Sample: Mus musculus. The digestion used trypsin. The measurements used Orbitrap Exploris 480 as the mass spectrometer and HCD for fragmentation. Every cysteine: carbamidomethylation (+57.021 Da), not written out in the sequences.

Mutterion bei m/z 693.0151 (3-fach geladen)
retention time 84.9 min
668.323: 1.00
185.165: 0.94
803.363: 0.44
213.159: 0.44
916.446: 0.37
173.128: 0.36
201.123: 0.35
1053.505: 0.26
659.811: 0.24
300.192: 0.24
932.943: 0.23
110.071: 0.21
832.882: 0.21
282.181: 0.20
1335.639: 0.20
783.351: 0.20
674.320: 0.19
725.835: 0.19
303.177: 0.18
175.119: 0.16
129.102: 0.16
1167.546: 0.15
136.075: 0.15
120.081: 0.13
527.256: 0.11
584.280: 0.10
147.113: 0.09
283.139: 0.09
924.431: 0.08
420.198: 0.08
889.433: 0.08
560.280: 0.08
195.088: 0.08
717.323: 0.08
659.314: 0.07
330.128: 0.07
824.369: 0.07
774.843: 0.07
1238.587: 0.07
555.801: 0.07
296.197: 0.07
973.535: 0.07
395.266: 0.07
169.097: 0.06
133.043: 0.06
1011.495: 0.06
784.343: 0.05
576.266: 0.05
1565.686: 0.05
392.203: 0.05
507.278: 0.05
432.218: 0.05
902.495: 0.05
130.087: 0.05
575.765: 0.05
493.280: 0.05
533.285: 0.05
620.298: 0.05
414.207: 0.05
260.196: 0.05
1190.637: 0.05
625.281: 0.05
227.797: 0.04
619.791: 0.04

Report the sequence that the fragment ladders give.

Precursor neutral mass is 2076.023 Da (m/z 693.0151, charge state 3+).

Here is the y series, read from the C-terminus and starting from water plus a proton (19.018):
y1 175.119: +156.101 = R
y2 303.177: +128.058 = Q
y3 432.218: +129.041 = E
y4 560.280: +128.062 = Q
y5 674.320: +114.040 = N
y6 803.363: +129.043 = E
y7 916.446: +113.083 = L/I
y8 1053.505: +137.059 = H
y9 1167.546: +114.041 = N
y10 1238.587: +71.041 = A
y11 1335.639: +97.052 = P
y13 1565.686: +230.047 = possibly D + D
Last y -> MH+ (whole peptide): 511.34 = a gap of unknown composition

b ions, from the N-terminus, starting at a proton (1.007):
b2 213.159: +212.152 = a gap that fits L/I + V (order open)
b3 300.192: +87.033 = S

The complement of y 1565.686 lies 212.16 from b 300.192: a gap that fits L/I + V (order open)

Combined: [212.152]S[212.16][230.047]PANHLENQEQR. These steps give only the mass of each gap. Leu and Ile weigh the same, so both are written L.

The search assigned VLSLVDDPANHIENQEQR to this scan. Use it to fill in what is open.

The gap of 212.152 is VL, calculated 212.152.
The gap of 212.16 is LV, calculated 212.152.
The gap of 230.047 is DD, calculated 230.054.
Calculated mass 2076.024 Da; observed 2076.023 Da.

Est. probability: 99%
Marked peaks: 175.119 = y1 | 303.177 = y2 | 432.218 = y3 | 560.280 = y4 | 674.320 = y5 | 803.363 = y6 | 916.446 = y7 | 1053.505 = y8 | 527.256 = y8++ | 1167.546 = y9 | 584.280 = y9++ | 1238.587 = y10 | 619.791 = y10++ | 1335.639 = y11 | 668.323 = y11++ | 725.835 = y12++ | 1565.686 = y13 | 783.351 = y13++ | 832.882 = y14++ | 889.433 = y15++ | 932.943 = y16++ | 213.159 = b2 | 300.192 = b3 | 414.207 = y3-H2O | 575.765 = y9-NH3++ | 659.314 = y11-H2O++ | 659.811 = y11-NH3++ | 717.323 = y12-NH3++ | 774.843 = y13-NH3++ | 824.369 = y14-NH3++ | 924.431 = y16-NH3++ | 282.181 = b3-H2O | 395.266 = b4-H2O | 185.165 = a2 | 169.097 = internal PA | 173.128 = internal LS-CO | 201.123 = internal LS | 283.139 = internal PAN | 330.128 = internal VDD | 420.198 = internal PANH | 533.285 = internal PANHI | 110.071 = Imm-H | 576.266 = y9-NH3++ isotope | 620.298 = y10++ isotope